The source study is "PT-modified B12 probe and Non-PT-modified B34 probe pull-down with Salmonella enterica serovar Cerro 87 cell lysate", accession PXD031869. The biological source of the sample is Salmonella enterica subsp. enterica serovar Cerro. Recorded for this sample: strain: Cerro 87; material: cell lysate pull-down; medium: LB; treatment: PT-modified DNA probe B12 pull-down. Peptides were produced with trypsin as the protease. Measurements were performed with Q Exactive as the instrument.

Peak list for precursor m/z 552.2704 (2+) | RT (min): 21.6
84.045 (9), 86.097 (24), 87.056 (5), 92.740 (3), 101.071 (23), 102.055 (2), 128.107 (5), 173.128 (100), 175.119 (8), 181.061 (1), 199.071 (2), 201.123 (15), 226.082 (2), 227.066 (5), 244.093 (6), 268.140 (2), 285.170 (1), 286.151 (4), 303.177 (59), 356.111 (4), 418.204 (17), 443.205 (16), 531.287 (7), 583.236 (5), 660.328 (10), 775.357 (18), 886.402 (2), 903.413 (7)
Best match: SIQDEIDQR, probability 99%
Mods: none
Molecular formula: C44H74N14O19
Precursor error: +0.7 ppm
Precursor neutral mass: 1102.526 Da
Assigned peaks:
imm. E-18: 84.045
imm. L/I: 86.097
imm. Q: 101.071
imm. E: 102.055
a2: 173.128
y1: 175.119
b2: 201.123
internal QD: 244.093
y2-17: 286.151
y2: 303.177
y3: 418.204
y7-18^2+: 443.205
y4: 531.287
y5: 660.328
y6: 775.357
y7: 903.413